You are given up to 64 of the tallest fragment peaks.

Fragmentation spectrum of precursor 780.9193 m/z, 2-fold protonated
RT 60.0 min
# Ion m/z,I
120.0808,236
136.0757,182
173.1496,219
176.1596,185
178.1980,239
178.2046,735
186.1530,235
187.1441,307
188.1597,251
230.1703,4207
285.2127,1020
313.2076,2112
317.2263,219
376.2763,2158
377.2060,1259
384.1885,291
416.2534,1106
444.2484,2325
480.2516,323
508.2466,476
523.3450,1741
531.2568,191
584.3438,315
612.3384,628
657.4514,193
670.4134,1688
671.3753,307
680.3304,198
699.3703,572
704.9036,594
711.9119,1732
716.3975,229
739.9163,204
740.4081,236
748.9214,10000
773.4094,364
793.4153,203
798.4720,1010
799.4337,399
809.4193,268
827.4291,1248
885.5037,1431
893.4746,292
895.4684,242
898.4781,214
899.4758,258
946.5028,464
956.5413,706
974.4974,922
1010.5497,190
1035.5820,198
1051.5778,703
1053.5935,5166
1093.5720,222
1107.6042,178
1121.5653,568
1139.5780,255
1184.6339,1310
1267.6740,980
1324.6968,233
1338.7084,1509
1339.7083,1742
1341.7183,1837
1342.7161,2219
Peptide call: [TMT6plex]-M[Oxidation]MPASQFFK[TMT6plex]
Est. probability: 0.99
Error: -0.3 ppm; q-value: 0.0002; Species: Mus musculus
Explained peaks: F immonium 120.0808, intact tag 230.1703, y1 376.2763, b1 377.2060, int. PASQ 384.1885, b2-CH4SO 444.2484, a2 480.2516, b2 508.2466, y2 523.3450, int. PASQF 531.2568, b4-CH4SO 612.3384, y3 670.4134, b5-CH4SO 699.3703, p-CH4SO^2 748.9214, y4 798.4720, b6-CH4SO 827.4291, y5 885.5037, y6 956.5413, b7-CH4SO 974.4974, y7-H2O 1035.5820, y7 1053.5935, b8-CH4SO 1121.5653, y8 1184.6339

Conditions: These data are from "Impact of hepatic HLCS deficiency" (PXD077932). The sample comes from Mus musculus. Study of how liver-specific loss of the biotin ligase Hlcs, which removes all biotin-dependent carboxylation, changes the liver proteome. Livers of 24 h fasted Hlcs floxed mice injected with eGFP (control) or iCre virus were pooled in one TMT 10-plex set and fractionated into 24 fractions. Recorded for this sample: run type: fraction series; material: liver; genotype: Hlcs floxed; time: 24 h fasted; tmt mix: eGFP-injected control and iCre-injected Hlcs liver knockout; fraction: 12. The digestion used trypsin. Spectra were recorded on Orbitrap Fusion Lumos using HCD fragmentation.